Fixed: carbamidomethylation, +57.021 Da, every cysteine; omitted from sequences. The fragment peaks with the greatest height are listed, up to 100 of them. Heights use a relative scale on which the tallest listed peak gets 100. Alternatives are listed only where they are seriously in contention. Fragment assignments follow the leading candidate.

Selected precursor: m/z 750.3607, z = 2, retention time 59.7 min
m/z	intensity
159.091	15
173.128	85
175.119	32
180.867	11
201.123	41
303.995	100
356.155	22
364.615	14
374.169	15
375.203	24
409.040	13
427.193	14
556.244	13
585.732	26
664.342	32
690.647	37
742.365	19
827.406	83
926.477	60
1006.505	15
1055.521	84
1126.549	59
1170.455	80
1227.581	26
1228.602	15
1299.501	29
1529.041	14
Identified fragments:
1055.52,y8
827.41,y6
926.48,y7
1126.55,y9
664.34,y5
175.12,y1
1227.58,y10
356.16,b4-H2O
374.17,b4
427.19,b5-H2O
556.24,b6-H2O
Top candidate: ASNTAEVYFENVR
Estimated probability: 99%
Modifications: none | Theoretical neutral mass: 1498.7052 Da | Mass error: +1.1 ppm | Matched intensity: 45% | Backbone bonds with an ion: 7 of 12 | Neutral mass: 1498.707 Da | Residues the ladder does not order: A1-N3, F9-V12

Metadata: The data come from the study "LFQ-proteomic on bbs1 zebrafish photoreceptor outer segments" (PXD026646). The analysed material came from Danio rerio. The sample: material: photoreceptor outer segments (retina); genotype: wild type sibling; time: adult, 5 months; extract: sucrose gradient enriched outer segments. Digestion: trypsin. Instrument = Q Exactive HF; fragmentation = HCD.